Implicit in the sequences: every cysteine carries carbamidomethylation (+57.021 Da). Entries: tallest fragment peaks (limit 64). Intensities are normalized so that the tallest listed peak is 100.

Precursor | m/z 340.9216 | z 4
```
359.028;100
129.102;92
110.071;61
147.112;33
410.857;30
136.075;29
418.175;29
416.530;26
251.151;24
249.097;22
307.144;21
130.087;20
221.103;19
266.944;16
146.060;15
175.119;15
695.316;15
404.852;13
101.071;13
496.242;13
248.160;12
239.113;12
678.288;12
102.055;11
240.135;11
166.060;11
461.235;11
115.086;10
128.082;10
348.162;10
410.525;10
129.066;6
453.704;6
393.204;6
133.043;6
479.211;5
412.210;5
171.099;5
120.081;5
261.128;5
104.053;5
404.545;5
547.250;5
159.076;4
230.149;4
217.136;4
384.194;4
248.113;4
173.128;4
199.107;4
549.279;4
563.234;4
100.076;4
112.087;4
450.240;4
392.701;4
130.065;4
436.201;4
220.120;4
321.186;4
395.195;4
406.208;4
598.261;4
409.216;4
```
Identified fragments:
- 101.071: imm Q
- 102.055: imm E
- 110.071: imm H
- 129.102: y1-H2O
- 130.087: y1-NH3
- 133.043: imm C(cam)
- 136.075: imm Y
- 147.112: y1
- 251.151: b2
- 307.144: y2
- 348.162: y5++
- 409.216: b4
- 412.210: y6++
- 416.530: y10+++
- 418.175: y3-NH3
- 496.242: y8-H2O++
- 547.250: y9-NH3++
- 598.261: y4
- 678.288: y5-NH3
- 695.316: y5
Putative IDs:
1. LHTGEKPYQCK - 80%
2. IHTGEKPYQCK - 20%
These differ only by I and L, which have the same mass.

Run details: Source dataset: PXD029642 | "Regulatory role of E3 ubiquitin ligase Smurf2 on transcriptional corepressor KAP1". Sampled organism(s): Homo sapiens. Sample conditions: strain: HEK293T; material: cells; genotype: FLAG-KAP1 overexpression. Cleavage enzyme: trypsin. These are HCD spectra acquired on Q Exactive.